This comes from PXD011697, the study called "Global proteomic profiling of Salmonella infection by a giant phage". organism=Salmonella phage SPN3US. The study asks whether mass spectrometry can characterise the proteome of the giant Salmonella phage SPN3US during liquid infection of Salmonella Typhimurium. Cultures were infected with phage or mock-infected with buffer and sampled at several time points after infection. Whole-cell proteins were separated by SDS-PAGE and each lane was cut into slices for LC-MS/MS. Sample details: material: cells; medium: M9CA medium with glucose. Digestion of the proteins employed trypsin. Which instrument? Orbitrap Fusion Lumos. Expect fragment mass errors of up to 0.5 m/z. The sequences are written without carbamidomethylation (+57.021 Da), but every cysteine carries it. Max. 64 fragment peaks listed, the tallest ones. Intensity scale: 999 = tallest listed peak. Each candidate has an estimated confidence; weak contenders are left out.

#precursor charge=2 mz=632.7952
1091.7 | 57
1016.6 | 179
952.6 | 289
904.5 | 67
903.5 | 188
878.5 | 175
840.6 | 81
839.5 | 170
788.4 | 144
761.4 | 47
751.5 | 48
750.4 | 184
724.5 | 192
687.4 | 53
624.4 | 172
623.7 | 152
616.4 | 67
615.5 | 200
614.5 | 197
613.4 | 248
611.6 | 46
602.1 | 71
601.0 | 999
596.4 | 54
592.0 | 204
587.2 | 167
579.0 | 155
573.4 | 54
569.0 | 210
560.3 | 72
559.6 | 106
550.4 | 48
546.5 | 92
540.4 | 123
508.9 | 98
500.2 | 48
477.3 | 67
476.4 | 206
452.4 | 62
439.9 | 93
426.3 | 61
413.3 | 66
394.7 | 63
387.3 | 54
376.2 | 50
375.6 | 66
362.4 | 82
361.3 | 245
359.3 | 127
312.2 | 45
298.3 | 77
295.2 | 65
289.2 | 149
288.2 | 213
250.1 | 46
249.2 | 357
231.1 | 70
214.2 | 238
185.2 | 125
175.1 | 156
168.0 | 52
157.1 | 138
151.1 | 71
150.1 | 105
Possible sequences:
#1 (+26)-M(ox)GGVQHHDSVR 0.90
Modified residues: an acetaldehyde adduct on the N-terminus and oxidation on M1; Precursor error: -1.6 ppm; Residues the ladder does not order: S9-V10
Peak assignments: 175.1 y1+ | 361.3 y3+ | 476.4 y4+ | 613.4 y5+ | 750.4 y6+ | 878.5 y7+ | 439.9 y7++ | 1091.7 y10+ | 546.5 y10++ | 231.1 b2+ | 288.2 b3+ | 387.3 b4+ | 157.1 y1-H2O+ | 596.4 y5-NH3+ | 1016.6 y9-H2O+ | 359.3 a4+ | 761.4 a7+ | 623.7 precursor-H2O++ | 362.4 y3+ isotope | 477.3 y4+ isotope | 751.5 y6+ isotope